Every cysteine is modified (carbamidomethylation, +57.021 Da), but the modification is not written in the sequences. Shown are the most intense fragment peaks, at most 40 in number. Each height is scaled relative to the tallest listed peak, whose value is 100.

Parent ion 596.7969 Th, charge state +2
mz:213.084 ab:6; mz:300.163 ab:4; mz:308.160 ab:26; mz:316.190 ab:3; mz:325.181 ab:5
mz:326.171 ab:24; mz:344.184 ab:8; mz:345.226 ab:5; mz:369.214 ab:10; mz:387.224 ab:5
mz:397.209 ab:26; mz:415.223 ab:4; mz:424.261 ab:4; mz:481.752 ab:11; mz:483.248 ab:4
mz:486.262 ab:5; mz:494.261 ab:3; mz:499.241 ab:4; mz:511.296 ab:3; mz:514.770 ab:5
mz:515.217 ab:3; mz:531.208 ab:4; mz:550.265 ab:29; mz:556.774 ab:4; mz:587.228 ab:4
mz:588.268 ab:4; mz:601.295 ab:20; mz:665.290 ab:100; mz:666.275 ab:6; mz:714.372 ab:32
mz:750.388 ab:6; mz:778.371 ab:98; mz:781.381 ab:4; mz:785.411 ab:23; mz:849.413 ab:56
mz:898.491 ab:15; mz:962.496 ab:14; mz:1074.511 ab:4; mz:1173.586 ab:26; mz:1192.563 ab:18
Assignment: Q[+0.9840]TLALDDM[+15.9949]LR (secure)
Formula: C49H85N13O19S | Mass error: -1.1 ppm | Matched intensity: 67% | Cleavages seen: 5 of 9 | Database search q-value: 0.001 | Species: Caulobacter vibrioides | Neutral mass: 1191.579 Da
Peak identities: 213.084 is b2-H2O, 316.190 is a3, 326.171 is b3-H2O, 344.184 is b3, 387.224 is a4, 397.209 is b4-H2O, 415.223 is b4, 481.752 is y8²⁺, 550.265 is y4, 601.295 is y5-CH4SO, 665.290 is y5, 778.371 is y6, 785.411 is y7-CH4SO, 849.413 is y7, 962.496 is y8

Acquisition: Derived from Caulobacter vibrioides NA1000. Recorded for this sample: strain: NA1000; medium: PYE. Digest: trypsin. Measured on timsTOF Pro.